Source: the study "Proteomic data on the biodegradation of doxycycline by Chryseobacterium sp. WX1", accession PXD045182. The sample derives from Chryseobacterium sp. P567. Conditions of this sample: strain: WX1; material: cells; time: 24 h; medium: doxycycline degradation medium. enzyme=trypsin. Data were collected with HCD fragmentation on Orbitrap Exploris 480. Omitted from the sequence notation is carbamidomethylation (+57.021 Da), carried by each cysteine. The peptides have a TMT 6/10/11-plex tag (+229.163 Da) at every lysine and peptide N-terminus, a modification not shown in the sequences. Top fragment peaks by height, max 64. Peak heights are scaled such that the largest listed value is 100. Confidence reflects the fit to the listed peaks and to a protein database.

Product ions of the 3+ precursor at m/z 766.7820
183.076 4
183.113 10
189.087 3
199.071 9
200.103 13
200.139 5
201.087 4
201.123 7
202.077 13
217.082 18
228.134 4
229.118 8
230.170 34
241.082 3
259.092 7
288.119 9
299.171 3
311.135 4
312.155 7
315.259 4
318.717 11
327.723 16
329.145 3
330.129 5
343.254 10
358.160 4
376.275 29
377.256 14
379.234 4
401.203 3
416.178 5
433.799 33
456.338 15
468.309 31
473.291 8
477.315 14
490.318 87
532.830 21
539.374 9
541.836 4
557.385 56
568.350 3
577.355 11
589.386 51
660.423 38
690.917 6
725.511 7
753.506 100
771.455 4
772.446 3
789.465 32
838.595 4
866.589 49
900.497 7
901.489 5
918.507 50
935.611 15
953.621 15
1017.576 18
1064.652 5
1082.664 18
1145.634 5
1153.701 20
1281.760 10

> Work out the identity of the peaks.
int. EA-18: 183.076
int. LS-18: 183.113
int. SE-28: 189.087
int. SE-18: 199.071
int. AQ: 200.103
int. QV-28: 200.139
int. EA: 201.087
int. LS: 201.123
int. SE: 217.082
int. QV: 228.134
int. VE: 229.118
tag ion: 230.170
int. EE-18: 241.082
int. EE: 259.092
int. SEA: 288.119
int. AQV: 299.171
int. EAQ-18: 311.135
a1: 315.259
int. EAQ: 329.145
int. EEA: 330.129
b1: 343.254
int. VEE: 358.160
y1: 376.275
int. LSEA: 401.203
int. SEAQ: 416.178
b2: 456.338
y2-17: 473.291
y2: 490.318
b3-18: 539.374
b3: 557.385
y3: 589.386
y4: 660.423
a5: 725.511
b5: 753.506
y5-18: 771.455
y5-17: 772.446
y5: 789.465
a6: 838.595
b6: 866.589
y6-18: 900.497
y6-17: 901.489
y6: 918.507
b7-18: 935.611
b7: 953.621
y7: 1017.576
b8-18: 1064.652
b8: 1082.664
y8: 1145.634
b9: 1153.701
b10: 1281.760

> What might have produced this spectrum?
- ILTPVLSEAQVEEAVNK (prob. 99%)

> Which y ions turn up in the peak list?
y1, y2, y3, y4, y5, y6, y7 and y8.

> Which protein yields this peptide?
Small ribosomal subunit protein bS6 (rpsF, A0A411DL44, Chryseobacterium indologenes), residues 9 to 25 (not unique: other genes encoding it, 1).

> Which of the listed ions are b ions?
b1, b2, b3, b5, b6, b7, b8, b9 and b10.

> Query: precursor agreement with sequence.
A theoretical m/z of 766.7822 puts the error at -0.3 ppm.